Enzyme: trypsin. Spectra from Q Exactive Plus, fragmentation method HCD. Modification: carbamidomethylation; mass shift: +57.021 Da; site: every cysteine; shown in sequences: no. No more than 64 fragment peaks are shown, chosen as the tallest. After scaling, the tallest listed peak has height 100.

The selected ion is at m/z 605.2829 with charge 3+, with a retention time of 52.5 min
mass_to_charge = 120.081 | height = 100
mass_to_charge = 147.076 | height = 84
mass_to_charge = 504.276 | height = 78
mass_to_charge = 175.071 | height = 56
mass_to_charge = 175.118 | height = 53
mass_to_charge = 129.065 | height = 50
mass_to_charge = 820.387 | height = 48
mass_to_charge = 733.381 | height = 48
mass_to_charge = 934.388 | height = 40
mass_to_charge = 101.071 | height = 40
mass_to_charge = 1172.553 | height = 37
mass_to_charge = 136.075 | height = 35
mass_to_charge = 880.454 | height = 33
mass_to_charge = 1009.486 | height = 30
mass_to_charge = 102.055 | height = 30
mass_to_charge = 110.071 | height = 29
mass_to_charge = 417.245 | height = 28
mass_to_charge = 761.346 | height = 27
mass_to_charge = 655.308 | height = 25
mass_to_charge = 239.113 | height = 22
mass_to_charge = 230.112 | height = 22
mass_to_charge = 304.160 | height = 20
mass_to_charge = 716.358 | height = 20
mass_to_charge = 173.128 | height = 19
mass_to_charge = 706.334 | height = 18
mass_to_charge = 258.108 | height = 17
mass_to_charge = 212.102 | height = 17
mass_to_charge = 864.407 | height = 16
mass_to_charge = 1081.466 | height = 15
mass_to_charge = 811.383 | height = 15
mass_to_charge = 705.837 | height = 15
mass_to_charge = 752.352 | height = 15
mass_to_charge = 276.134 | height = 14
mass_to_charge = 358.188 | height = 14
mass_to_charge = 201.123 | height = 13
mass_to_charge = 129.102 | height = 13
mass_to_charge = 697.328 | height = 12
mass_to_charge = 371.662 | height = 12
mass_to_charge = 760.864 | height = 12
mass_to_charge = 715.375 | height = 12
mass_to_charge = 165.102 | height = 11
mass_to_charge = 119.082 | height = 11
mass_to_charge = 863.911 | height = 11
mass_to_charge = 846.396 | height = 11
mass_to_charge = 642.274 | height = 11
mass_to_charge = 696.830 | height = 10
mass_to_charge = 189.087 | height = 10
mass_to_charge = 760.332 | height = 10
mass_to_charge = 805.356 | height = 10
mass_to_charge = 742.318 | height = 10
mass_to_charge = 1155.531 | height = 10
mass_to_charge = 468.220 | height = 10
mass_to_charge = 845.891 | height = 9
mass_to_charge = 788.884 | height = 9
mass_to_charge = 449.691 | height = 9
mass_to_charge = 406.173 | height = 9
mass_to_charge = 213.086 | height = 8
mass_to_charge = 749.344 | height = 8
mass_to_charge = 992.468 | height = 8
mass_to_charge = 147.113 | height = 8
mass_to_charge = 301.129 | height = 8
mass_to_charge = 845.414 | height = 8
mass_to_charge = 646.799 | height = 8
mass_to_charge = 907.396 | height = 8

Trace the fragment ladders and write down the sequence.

For the precursor at m/z 605.2829 in charge state 3+, the neutral mass is 1812.827 Da.

Start at 19.018 (water plus a proton) and follow the y series from the C-terminus:
y1 175.118: +156.100 = R
y2 304.160: +129.042 = E
y3 417.245: +113.085 = L/I
y4 504.276: +87.031 = S
y6 733.381: +229.105 = a gap that fits Q + T (order open)
y7 880.454: +147.073 = F
y8 1009.486: +129.032 = E
y9 1172.553: +163.067 = Y
MH+ exceeds the last y ion by 641.28, corresponding to unidentified residues

In the b series, reading runs from the N-terminus and begins at a proton (1.007):
b2 175.071: +174.064 = possibly S + S
b 642.274: +467.203 = unidentified residues
b 805.356: +163.082 = Y
b 934.388: +129.032 = E
b 1081.466: +147.078 = F

Sequence with mass gaps: [gap 174.064][gap 467.203]YEF[gap 229.105]SLER. Each L may be isoleucine.

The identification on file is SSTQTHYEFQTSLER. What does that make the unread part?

The gap of 174.064 is SS, calculated 174.064.
The gap of 467.203 is TQTH, calculated 467.213.
The gap of 229.105 is QT, calculated 229.106.
Its calculated mass is 1812.828 Da, and the precursor gives 1812.827.

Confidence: near certain
Annotated peaks: F immonium 120.08, a2 147.08, y4 504.28, b2 175.07, y1 175.12, y13++ 820.39, y6 733.38, b8 934.39, Q immonium 101.07, y9 1172.55, Y immonium 136.08, y7 880.45, y8 1009.49, E immonium 102.06, H immonium 110.07, y3 417.25, y12-NH3++ 761.35, y10++ 655.31, internal TH 239.11, internal TQ 230.11, y2 304.16, y6-NH3 716.36, internal SL-CO 173.13, y11++ 13C 706.33, b3-H2O 258.11, internal TQ-H2O 212.10, y14++ 13C 864.41, b9 1081.47, y13-H2O++ 811.38, y11++ 705.84, internal FQ 276.13, y6-H2O++ 358.19, internal SL 201.12, y11-NH3++ 697.33, y12-H2O++ 760.86, y6-H2O 715.38, y14++ 863.91, b6 642.27, y11-H2O++ 696.83, internal ST 189.09, b7 805.36, y9-NH3 1155.53, internal TQTH 468.22, y8-NH3 992.47, internal HY 301.13, y10-NH3++ 646.80